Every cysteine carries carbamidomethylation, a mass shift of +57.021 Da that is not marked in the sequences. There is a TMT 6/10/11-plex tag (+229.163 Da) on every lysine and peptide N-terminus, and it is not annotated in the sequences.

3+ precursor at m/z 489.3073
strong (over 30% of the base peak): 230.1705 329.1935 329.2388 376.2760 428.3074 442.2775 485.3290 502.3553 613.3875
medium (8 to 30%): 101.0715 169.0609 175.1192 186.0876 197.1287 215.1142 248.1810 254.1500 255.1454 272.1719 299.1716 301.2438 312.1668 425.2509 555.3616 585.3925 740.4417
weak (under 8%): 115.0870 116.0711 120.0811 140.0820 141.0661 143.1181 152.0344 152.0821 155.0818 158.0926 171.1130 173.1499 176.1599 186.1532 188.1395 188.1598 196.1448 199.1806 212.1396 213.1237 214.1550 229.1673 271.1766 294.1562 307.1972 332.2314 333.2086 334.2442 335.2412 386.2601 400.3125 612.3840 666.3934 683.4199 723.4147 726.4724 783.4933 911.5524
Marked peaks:
  101.07 immonium Q
  143.12 internal LG-CO
  155.08 internal GP
  158.09 y1-NH3
  171.11 internal LG
  175.12 y1
  186.09 internal GQ
  230.17 intact tag
  255.15 y2-NH3
  272.17 y2
  299.17 internal GQL
  301.24 a1
  312.17 y3-NH3
  329.19 y3
  329.24 b1
  400.31 a2
  425.25 y4-NH3
  428.31 b2
  442.28 y4
  485.33 b3
  555.36 y5
  585.39 a4
  613.39 b4
  666.39 y6-NH3
  683.42 y6
  723.41 y7-NH3
  726.47 b5
  740.44 y7
  783.49 b6
  911.55 b7
First choice: VVGQLGQILGPR, probability 0.99
PTMs: only the fixed ones; Precursor error: +1.5 ppm; Backbone bonds with an ion: 11 of 11; Measured neutral mass: 1464.900 Da; Order taken from the database: none

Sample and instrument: Digestion protease: trypsin. Acquisition: HCD on Q Exactive HF.